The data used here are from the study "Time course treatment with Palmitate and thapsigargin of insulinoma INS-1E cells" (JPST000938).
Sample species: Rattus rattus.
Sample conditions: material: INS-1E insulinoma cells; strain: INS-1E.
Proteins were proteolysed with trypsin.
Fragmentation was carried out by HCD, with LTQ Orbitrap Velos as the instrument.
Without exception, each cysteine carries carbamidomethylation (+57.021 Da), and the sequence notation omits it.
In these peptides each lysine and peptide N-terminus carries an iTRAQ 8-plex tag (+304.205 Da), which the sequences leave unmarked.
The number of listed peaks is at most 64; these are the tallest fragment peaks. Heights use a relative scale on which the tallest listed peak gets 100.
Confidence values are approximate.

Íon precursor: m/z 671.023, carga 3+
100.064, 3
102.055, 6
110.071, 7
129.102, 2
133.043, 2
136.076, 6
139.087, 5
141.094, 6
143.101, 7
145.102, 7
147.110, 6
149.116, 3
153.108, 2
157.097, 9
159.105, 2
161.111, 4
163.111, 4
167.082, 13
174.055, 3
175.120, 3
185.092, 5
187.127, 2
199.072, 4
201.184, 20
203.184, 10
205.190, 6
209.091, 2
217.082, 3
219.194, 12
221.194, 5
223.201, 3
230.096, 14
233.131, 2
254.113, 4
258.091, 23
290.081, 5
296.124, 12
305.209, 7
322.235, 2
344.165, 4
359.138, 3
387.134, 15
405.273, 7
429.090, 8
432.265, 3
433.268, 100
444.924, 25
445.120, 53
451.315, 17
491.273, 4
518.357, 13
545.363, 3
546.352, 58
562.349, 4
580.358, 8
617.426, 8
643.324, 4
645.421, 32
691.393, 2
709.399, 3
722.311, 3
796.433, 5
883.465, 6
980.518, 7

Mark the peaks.
y1 +K = 451.315 | y2 +E = 580.358 | y3 +E = 709.399 | y4 +S = 796.433 | y5 +S = 883.465 | y6 +P = 980.518 | b1 +Q = 433.268 | b2 +I = 546.352 | b3 +V = 645.421 | y2-H2O = 562.349 | y3-H2O = 691.393 | a1 = 405.273 | a2 = 518.357 | a3 = 617.426 | int. PS-CO = 157.097 | int. PS-H2O = 167.082 | int. PS = 185.092 | int. SE-H2O = 199.072 | int. SE = 217.082 | int. PC-CO = 230.096 | int. PC = 258.091 | int. CE = 290.081 | int. PCE = 387.134 | immonium E = 102.055 | immonium C(cam) = 133.043 | cleaved tag = 305.209

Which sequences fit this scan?
QIVPCEPSSEEK 0.99

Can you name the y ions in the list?
y1, y2, y3, y4, y5 and y6.

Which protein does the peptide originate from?
Spartin (Spart, E9PT90, Rattus norvegicus), residues 416 to 427 (not unique: other genes encoding it, 1).

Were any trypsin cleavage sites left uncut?
None present.